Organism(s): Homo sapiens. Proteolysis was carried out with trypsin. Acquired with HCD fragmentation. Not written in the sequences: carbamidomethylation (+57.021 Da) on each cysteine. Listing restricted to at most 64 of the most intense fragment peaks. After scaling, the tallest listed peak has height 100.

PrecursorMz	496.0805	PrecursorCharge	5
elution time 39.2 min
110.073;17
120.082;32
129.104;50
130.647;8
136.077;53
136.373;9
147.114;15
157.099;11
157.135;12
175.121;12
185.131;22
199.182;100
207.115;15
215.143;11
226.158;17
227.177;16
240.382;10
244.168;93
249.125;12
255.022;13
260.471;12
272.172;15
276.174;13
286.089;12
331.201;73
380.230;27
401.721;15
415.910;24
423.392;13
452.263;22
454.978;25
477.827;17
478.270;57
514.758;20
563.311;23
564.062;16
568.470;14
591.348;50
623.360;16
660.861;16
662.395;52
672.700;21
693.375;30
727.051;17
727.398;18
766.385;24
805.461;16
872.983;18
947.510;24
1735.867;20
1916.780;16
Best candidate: ILAYYTRHHVFKSTPALFSPK
Match confidence: 0.99
Also possible: none in contention
Mods: none | Formula: C119H178N30O28 | Calculated monoisotopic mass: 2475.3427 Da | Explained intensity: 61% | Backbone bonds with an ion: 11 of 20 | Residues whose order the peaks leave open: Y5-K12, S13-T14
Annotation:
110.073 → immonium H
120.082 → immonium F
129.104 → y1-H2O+
136.077 → immonium Y
147.114 → y1+
157.099 → y3-H2O++
157.135 → internal LA-CO
185.131 → internal LA
199.182 → a2+
226.158 → y2-H2O+
227.177 → b2+
244.168 → y2+
276.174 → internal FK
331.201 → y3+
380.230 → y7++
478.270 → y4+
591.348 → y5+
662.395 → y6+
672.700 → y17+++
727.051 → y18+++
947.510 → y9+